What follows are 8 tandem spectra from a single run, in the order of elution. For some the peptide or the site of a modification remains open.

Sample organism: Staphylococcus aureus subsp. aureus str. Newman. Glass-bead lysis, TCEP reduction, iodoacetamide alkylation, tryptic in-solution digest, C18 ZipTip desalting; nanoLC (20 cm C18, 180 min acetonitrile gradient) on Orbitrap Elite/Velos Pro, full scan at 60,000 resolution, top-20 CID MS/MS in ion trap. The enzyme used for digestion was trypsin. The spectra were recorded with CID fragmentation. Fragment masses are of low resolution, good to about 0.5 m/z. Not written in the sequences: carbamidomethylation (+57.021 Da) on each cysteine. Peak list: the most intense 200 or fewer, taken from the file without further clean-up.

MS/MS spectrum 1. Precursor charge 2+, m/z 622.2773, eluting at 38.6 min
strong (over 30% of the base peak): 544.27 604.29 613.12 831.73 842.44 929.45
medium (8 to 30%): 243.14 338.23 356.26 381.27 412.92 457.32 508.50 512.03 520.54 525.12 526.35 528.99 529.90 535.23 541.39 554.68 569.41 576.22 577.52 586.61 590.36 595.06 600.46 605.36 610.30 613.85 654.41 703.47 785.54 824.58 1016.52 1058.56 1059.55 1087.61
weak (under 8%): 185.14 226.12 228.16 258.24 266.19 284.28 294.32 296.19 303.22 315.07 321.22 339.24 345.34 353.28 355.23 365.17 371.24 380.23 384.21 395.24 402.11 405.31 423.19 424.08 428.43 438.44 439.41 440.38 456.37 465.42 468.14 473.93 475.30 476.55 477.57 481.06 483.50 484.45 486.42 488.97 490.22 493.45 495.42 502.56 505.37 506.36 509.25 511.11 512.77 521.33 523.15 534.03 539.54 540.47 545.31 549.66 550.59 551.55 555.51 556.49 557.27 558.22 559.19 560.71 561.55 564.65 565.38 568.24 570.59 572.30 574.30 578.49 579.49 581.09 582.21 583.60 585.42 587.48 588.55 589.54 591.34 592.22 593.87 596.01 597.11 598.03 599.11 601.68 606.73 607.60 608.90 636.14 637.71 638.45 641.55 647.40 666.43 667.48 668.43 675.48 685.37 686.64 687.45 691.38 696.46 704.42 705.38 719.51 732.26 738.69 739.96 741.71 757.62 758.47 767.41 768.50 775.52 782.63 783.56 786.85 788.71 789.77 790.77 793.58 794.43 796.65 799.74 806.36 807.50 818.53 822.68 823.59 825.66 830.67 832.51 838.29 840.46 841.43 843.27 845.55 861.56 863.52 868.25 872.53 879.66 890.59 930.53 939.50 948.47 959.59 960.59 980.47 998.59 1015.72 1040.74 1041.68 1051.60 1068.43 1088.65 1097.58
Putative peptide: GVASSGMICSM(+15.99)K - high, 99%
Formula: C48H86N14O18S3; Intensity explained: 26%; Stretches of unproven order: G1-V2
Peaks accounted for: 294.32 y_2; 381.27 y_3; 541.39 y_4; 654.41 y_5; 785.54 y_6; 842.44 y_7; 929.45 y_8; 1016.52 y_9; 1087.61 y_10; 544.27 y_10++; 590.36 b_7; 703.47 b_8; 863.52 b_9; 1097.58 b_11; 412.92 y_7-H2O++; 572.30 b_7-H2O; 613.12 prec-H2O++; 591.34 b_7 iso1; 843.27 y_7 iso1; 930.53 y_8 iso1; 1088.65 y_10 iso1

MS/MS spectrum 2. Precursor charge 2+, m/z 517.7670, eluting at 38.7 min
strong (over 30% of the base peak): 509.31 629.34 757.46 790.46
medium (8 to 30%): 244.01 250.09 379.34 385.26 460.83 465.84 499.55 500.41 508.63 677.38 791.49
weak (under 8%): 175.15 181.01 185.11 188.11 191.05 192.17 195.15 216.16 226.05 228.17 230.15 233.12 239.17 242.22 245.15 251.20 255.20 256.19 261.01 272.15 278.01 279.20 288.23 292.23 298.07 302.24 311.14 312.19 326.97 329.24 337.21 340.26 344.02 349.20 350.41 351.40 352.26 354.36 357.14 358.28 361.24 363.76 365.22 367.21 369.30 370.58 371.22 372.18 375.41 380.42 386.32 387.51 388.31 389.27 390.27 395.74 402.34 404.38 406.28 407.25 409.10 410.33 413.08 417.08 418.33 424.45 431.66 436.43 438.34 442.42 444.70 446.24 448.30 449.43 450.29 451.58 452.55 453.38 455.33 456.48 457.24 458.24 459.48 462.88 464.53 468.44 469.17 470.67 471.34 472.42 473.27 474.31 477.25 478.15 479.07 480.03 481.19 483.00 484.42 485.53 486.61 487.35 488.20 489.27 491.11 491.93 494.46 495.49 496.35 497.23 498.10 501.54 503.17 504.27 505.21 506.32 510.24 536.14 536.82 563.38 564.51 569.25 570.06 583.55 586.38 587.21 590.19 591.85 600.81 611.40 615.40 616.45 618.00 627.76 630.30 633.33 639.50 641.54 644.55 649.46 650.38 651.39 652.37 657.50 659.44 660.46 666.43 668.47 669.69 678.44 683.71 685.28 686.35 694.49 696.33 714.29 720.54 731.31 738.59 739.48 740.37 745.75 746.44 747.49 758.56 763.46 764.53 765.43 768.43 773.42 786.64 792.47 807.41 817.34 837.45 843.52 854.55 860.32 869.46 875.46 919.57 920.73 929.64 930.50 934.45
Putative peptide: NYKDELPR - high, 99%
Formula: C45H71N13O15; Intensity explained: 36%; Stretches of unproven order: D4-E5, P7-R8
Peaks accounted for: 272.15 y_2; 385.26 y_3; 629.34 y_5; 757.46 y_6; 379.34 y_6++; 460.83 y_7++; 278.01 b_2; 650.38 b_5; 763.46 b_6; 255.20 y_2-NH3; 496.35 y_4-H2O; 389.27 b_3-NH3; 504.27 b_4-NH3; 250.09 a_2; 508.63 prec-H2O++; 386.32 y_3 iso1; 390.27 b_3-NH3 iso1; 505.21 b_4-NH3 iso1; 630.30 y_5 iso1; 651.39 b_5 iso1; 758.56 y_6 iso1; 764.53 b_6 iso1

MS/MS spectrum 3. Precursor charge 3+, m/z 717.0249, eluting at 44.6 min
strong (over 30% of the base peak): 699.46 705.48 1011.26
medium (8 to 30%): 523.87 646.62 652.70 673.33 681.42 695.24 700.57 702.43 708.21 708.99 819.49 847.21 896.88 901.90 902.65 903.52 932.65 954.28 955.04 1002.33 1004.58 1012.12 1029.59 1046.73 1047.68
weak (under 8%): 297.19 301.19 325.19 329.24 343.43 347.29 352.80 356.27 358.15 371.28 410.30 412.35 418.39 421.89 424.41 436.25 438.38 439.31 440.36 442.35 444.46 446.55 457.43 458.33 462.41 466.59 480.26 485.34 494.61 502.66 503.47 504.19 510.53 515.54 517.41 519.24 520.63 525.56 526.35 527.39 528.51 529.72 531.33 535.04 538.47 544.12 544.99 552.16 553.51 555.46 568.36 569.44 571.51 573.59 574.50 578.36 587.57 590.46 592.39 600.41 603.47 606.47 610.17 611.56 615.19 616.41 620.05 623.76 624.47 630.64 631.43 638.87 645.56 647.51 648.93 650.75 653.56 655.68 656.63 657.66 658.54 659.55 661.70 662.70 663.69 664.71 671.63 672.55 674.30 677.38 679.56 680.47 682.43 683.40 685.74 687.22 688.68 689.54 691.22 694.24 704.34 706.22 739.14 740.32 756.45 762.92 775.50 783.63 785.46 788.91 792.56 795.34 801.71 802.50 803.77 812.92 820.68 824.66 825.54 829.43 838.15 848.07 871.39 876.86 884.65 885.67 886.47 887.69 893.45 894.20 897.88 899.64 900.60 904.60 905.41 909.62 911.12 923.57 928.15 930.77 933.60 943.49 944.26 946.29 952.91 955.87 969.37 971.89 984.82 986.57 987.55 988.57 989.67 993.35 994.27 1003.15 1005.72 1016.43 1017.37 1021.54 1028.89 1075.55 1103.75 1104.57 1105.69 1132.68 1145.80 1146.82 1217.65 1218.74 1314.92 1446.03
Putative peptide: KNDVSETETVNIDNKDTVK - high, 99%
Formula: C88H149N25O37; Intensity explained: 31%; Stretches of unproven order: S5-E6, T7-T9, D13-N14, T17-K19
Peaks accounted for: 347.29 y_3; 462.41 y_4; 590.46 y_5; 819.49 y_7; 932.65 y_8; 1046.73 y_9; 523.87 y_9++; 1145.80 y_10; 847.21 y_15++; 896.88 y_16++; 954.28 y_17++; 1011.26 y_18++; 457.43 b_4; 673.33 b_6; 1004.58 b_9; 1217.65 b_11; 901.90 b_16++; 1029.59 y_9-NH3; 1002.33 b_18++ or y_18-H2O++; 674.30 b_6 iso1; 820.68 y_7 iso1; 933.60 y_8 iso1; 1005.72 b_9 iso1; 1047.68 y_9 iso1; 1146.82 y_10 iso1

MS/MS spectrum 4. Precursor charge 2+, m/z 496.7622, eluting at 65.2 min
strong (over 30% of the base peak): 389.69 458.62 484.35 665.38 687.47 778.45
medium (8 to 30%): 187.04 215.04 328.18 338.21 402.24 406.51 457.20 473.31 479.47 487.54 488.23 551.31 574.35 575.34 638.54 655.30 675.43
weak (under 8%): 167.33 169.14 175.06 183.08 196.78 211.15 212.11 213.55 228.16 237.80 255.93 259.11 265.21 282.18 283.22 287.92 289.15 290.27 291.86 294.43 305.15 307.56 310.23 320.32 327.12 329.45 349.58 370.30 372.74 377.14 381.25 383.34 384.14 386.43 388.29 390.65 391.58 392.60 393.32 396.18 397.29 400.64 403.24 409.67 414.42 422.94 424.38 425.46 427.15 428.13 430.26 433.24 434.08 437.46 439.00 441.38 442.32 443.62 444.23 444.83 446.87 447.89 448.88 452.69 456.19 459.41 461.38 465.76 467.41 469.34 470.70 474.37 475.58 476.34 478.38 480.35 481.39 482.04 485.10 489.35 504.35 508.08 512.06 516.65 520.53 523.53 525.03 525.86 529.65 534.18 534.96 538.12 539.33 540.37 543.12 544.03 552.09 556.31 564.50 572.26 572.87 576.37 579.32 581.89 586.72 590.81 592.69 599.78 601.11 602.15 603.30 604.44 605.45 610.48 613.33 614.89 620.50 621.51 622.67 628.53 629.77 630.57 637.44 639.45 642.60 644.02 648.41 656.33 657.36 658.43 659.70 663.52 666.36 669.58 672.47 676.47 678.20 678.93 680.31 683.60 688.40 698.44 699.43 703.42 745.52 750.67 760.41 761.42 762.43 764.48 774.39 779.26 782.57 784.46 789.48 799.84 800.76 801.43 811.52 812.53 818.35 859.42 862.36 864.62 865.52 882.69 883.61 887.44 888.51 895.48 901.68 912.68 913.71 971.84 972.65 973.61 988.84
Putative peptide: DVLNNVYR - high, 99%
Formula: C43H69N13O14; Intensity explained: 40%; Stretches of unproven order: D1-V2
Peaks accounted for: 175.06 y_1; 338.21 y_2; 551.31 y_4; 665.38 y_5; 778.45 y_6; 389.69 y_6++; 215.04 b_2; 328.18 b_3; 442.32 b_4; 556.31 b_5; 655.30 b_6; 818.35 b_7; 648.41 y_5-NH3; 761.42 y_6-NH3; 801.43 b_7-NH3; 187.04 a_2; 487.54 prec-H2O++; 656.33 b_6 iso1; 666.36 y_5 iso1; 762.43 y_6-NH3 iso1; 779.26 y_6 iso1

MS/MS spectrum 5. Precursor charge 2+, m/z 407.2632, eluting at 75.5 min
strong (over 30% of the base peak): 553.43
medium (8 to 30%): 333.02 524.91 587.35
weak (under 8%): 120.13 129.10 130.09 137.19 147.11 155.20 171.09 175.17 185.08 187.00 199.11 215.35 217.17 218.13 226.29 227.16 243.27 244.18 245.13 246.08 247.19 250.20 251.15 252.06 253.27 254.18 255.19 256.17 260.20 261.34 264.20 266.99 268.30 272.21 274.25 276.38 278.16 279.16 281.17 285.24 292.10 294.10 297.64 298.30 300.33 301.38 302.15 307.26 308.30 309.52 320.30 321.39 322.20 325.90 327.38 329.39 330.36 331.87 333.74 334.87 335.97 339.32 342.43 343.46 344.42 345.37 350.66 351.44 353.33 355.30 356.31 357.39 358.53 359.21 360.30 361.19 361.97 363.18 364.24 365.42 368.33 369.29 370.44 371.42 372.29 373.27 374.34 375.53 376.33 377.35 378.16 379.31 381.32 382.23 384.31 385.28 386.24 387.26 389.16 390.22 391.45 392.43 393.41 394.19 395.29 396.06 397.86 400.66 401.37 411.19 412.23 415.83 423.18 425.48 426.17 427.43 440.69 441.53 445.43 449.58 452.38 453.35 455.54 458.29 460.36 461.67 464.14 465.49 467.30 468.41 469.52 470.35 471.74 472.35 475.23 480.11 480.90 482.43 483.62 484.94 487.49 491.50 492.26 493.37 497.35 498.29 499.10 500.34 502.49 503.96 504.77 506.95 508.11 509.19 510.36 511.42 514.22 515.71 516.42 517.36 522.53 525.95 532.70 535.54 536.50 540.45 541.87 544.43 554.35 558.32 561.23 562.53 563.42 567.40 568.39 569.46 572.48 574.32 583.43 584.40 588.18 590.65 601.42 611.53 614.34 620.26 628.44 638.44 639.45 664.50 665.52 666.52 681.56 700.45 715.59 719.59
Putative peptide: IIEVALR - medium, 75%
Peaks accounted for: 458.29 y_4; 587.35 y_5; 227.16 b_2; 199.11 a_2; 588.18 y_5 iso1

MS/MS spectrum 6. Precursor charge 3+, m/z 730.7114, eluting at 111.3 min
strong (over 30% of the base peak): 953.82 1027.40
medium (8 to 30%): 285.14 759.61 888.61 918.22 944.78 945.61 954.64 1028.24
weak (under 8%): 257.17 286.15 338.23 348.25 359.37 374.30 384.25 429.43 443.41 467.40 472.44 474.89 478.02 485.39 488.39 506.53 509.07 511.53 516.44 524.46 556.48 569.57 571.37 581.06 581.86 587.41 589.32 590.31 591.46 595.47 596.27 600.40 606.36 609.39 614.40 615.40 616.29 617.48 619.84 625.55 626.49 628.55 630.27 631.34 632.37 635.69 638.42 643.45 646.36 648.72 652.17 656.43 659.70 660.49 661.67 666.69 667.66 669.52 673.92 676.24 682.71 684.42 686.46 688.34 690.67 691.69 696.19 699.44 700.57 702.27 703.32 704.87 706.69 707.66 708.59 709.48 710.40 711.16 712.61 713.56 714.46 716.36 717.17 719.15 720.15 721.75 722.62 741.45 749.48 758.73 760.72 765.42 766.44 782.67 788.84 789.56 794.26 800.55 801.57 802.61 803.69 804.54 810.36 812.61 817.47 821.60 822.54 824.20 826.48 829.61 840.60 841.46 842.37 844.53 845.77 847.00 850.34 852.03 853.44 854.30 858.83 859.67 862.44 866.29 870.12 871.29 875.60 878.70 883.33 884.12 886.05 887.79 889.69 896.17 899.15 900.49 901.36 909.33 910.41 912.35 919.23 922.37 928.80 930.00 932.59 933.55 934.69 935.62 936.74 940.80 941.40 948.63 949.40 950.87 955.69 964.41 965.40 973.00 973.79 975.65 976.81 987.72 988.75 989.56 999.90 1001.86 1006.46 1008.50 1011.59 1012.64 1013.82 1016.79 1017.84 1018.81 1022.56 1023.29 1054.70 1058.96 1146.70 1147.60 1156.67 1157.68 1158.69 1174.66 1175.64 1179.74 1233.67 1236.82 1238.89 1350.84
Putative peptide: HFAEELLNGYKEVATNAGVK - high, 99%
Formula: C98H152N26O31; Intensity explained: 41%; Stretches of unproven order: N8-G9, T15-K20
Peaks accounted for: 589.32 y_6; 660.49 y_7; 759.61 y_8; 888.61 y_9; 1016.79 y_10; 509.07 y_10++; 1350.84 y_13; 918.22 y_17++; 953.82 y_18++; 1027.40 y_19++; 285.14 b_2; 485.39 b_4; 614.40 b_5; 840.60 b_7; 1011.59 b_9; 1174.66 b_10; 944.78 b_17++ or y_18-H2O++; 590.31 y_6 iso1; 615.40 b_5 iso1; 760.72 y_8 iso1; 841.46 b_7 iso1; 889.69 y_9 iso1; 1012.64 b_9 iso1; 1017.84 y_10 iso1; 1175.64 b_10 iso1

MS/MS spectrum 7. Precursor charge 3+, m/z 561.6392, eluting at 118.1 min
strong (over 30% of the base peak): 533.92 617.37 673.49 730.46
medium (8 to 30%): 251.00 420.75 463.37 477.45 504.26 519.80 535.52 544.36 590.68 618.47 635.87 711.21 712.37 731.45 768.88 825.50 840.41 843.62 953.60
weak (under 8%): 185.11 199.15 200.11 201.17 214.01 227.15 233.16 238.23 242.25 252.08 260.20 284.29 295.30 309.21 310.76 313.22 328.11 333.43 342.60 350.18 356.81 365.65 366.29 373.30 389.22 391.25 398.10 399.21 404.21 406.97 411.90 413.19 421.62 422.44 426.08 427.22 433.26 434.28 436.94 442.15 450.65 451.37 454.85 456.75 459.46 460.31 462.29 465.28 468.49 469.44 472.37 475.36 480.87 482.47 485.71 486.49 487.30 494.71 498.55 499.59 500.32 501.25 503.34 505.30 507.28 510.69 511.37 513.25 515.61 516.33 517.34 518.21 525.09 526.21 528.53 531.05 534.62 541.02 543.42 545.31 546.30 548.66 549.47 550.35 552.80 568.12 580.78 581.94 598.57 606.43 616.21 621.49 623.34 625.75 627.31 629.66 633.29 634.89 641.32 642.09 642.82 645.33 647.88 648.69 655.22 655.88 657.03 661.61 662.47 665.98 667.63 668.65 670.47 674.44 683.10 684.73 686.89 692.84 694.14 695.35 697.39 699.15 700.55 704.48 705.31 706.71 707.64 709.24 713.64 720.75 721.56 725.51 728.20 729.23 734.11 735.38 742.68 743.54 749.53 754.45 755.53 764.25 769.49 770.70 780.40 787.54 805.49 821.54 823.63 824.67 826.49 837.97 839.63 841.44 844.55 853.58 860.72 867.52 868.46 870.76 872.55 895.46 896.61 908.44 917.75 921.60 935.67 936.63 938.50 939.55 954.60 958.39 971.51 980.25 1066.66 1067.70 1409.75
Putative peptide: AKFSDYQLILDELK - high, 99%
Formula: C78H123N17O24; Intensity explained: 40%; Stretches of unproven order: A1-K2, F3-Y6, E12-L13
Peaks accounted for: 389.22 y_3; 504.26 y_4; 617.37 y_5; 309.21 y_5++; 730.46 y_6; 843.62 y_7; 422.44 y_7++; 486.49 y_8++; 200.11 b_2; 840.41 b_7; 420.75 b_7++; 1066.66 b_9; 533.92 b_9++; 590.68 b_10++; 647.88 b_11++; 768.88 b_13++; 825.50 y_7-H2O; 477.45 b_8++ or y_8-H2O++; 953.60 b_8 or y_8-H2O; 505.30 y_4 iso1; 618.47 y_5 iso1; 731.45 y_6 iso1; 841.44 b_7 iso1; 844.55 y_7 iso1; 1067.70 b_9 iso1

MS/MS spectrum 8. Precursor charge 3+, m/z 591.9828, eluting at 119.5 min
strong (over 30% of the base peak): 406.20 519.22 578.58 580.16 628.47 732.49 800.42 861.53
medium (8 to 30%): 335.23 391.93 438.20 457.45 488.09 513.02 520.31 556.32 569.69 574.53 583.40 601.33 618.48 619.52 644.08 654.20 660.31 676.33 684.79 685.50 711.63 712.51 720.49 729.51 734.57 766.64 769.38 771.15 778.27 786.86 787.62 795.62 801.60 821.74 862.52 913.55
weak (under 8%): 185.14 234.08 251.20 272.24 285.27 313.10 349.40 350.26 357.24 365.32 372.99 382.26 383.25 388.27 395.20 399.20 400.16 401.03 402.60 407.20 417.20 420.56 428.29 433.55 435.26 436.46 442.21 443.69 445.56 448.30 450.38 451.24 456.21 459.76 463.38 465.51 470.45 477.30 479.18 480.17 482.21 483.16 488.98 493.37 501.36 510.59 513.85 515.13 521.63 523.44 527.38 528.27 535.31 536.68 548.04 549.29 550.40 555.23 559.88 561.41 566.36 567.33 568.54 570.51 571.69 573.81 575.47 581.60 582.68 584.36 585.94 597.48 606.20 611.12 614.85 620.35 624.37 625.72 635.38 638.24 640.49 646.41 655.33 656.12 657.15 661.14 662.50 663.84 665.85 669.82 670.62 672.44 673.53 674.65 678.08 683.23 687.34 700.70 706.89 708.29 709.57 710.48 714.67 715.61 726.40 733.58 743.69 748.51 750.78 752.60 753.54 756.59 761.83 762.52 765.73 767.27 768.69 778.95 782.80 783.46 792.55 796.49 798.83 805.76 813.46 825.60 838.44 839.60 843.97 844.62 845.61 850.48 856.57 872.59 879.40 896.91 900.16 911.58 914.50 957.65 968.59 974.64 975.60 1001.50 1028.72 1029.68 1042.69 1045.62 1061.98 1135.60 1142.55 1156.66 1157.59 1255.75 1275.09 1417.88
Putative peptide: SNSQAIQAIENVLATSK - high, 99%
Formula: C74H128N22O28; Intensity explained: 45%; Stretches of unproven order: S1-N2, S3-Q4, S16-K17
Peaks accounted for: 234.08 y_2; 335.23 y_3; 406.20 y_4; 519.22 y_5; 618.48 y_6; 732.49 y_7; 861.53 y_8; 974.64 y_9; 1045.62 y_10; 644.08 y_12++; 786.86 y_15++; 417.20 b_4; 601.33 b_6; 729.51 b_7; 800.42 b_8; 913.55 b_9; 457.45 b_9++; 1255.75 b_12; 628.47 b_12++; 684.79 b_13++; 720.49 b_14++; 771.15 b_15++; 734.57 y_14-H2O++; 583.40 b_6-H2O; 391.93 b_8-H2O++; 513.02 b_10-H2O++; 619.52 b_12-H2O++; 711.63 b_14-H2O++; 488.09 y_9++ or b_5; 578.58 b_11++ or y_11-H2O++; 407.20 y_4 iso1; 520.31 y_5 iso1; 733.58 y_7 iso1; 801.60 b_8 iso1; 862.52 y_8 iso1; 914.50 b_9 iso1; 975.60 y_9 iso1